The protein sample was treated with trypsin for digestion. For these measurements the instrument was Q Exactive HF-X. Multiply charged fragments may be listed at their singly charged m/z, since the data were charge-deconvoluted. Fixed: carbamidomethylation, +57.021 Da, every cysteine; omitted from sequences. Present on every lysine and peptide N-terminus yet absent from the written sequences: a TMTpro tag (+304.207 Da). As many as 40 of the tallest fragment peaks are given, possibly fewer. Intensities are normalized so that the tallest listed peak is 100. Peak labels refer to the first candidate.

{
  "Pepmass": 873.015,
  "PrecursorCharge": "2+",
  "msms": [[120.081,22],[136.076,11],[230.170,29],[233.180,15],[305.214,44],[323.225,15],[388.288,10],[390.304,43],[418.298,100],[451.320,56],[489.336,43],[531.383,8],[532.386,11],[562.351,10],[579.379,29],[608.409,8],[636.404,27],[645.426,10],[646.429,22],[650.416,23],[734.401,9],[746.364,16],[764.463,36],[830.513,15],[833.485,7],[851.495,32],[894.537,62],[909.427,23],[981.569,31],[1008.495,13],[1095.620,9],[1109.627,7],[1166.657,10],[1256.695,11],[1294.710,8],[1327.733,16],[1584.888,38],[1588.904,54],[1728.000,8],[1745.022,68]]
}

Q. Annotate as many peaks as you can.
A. y(1) at 451.320 | y(2) at 579.379 | y(3) at 650.416 | y(5) at 894.537 | y(6) at 981.569 | y(7) at 1109.627 | y(8) at 1256.695 | y(9) at 1327.733 | b(1) at 418.298 | b(2) at 489.336 | b(3) at 636.404 | b(4) at 764.463 | b(5) at 851.495 | b(7) at 1095.620 | b(8) at 1166.657 | b(9) at 1294.710 | y(2)-17 at 562.351 | b(5)-18 at 833.485 | a(1) at 390.304 | a(3) at 608.409 | p at 1745.022 | Imm-F at 120.081 | whole tag at 305.214

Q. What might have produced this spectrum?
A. IAFQSPFAQK
Estimated probability: 99%
Close rivals: none

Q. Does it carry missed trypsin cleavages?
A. None.